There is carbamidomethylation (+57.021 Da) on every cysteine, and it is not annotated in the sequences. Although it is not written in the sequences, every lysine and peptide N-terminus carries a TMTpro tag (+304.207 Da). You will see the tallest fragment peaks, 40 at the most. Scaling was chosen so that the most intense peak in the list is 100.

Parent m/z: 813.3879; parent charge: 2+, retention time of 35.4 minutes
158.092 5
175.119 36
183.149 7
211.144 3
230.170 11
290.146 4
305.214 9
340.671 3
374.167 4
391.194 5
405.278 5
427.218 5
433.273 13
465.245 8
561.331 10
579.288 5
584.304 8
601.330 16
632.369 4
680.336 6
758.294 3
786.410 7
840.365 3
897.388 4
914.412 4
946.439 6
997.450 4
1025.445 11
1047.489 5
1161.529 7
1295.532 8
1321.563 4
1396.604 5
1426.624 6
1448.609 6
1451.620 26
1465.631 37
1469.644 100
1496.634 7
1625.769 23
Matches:
1. CNTCGQPITDR, probability 0.99
PTMs: only the fixed ones | Elemental formula: C58[13C]7H109N19[15N]2O23S2 | Theoretical neutral mass: 1624.7622 Da | Share of listed intensity explained: 41% | Bond coverage: 9 of 10 | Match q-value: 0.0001 | From protein: Zyxin (Zyx, Q62523) | Location: 436-446 | Organism: Mus musculus | Order not fixed by the main ion series: P7-I8
Peak annotations:
175.119 y1
290.146 y2
391.194 y3
601.330 y5
786.410 y7
946.439 y8
1047.489 y9
1161.529 y10
465.245 b1
579.288 b2
680.336 b3
840.365 b4
897.388 b5
1025.445 b6
158.092 y1-NH3
374.167 y3-NH3
584.304 y5-NH3
997.450 a6
1625.769 parent
427.218 int. PITD
305.214 cleaved tag

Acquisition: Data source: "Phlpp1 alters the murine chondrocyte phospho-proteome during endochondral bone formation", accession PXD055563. Material from Mus musculus was analysed. Recorded for this sample: material: chondrocytes; extract: total protein (unenriched); fraction: 04. Cleaved with trypsin. Instrument of acquisition: Orbitrap Fusion Lumos.